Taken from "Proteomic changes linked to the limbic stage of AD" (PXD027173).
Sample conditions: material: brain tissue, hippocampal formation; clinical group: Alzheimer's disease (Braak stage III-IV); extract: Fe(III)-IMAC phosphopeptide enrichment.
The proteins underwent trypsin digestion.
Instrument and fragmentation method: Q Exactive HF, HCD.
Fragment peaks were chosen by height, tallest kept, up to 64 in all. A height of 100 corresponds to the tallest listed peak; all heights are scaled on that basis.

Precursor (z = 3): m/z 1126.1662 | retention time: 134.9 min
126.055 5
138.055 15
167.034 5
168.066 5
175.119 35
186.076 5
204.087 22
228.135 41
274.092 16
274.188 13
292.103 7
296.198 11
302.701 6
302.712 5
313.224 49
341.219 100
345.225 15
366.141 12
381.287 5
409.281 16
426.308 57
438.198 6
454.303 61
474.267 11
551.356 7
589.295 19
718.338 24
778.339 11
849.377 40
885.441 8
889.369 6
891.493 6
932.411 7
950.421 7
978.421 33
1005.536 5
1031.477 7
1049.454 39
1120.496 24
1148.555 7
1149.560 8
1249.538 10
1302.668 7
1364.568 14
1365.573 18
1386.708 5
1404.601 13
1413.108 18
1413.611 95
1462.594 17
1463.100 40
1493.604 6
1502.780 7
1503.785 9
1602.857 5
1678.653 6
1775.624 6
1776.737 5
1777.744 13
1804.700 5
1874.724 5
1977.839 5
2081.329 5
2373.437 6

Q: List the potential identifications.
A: LGGLLPPGGEGGPEATVVS[Phospho]DEDEAAEMEDEAVR, 0.98

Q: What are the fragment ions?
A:
| m/z | ion |
|---|---|
| 341.219 | b4 |
| 454.303 | b5 |
| 426.308 | a5 |
| 313.224 | a4 |
| 228.135 | b3 |
| 849.377 | y7 |
| 1049.454 | y9 |
| 175.119 | y1 |
| 978.421 | y8 |
| 1120.496 | y10 |
| 718.338 | y6 |
| 589.295 | y5 |
| 1413.108 | y28-98^2 |
| 1365.573 | y12+i |
| 345.225 | y3 |
| 1364.568 | y12 |
| 274.188 | y2 |
| 366.141 | internal VVS[Phospho] |
| 474.267 | y4 |
| 1249.538 | y11 |
| 1503.785 | b17+i |
| 1502.780 | b17 |
| 551.356 | b6 |
| 1302.668 | b15 |
| 1493.604 | y13 |
| 438.198 | internal PPGGE |
| 891.493 | b10 |
| 1775.624 | y15 |
| 1776.737 | y16-98 |
| 1005.536 | b12 |

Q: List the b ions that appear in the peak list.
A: b3, b4, b5, b6, b10, b12, b15 and b17.

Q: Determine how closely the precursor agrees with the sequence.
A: Referenced to the computed m/z of 1126.1640, the error is +2.0 ppm.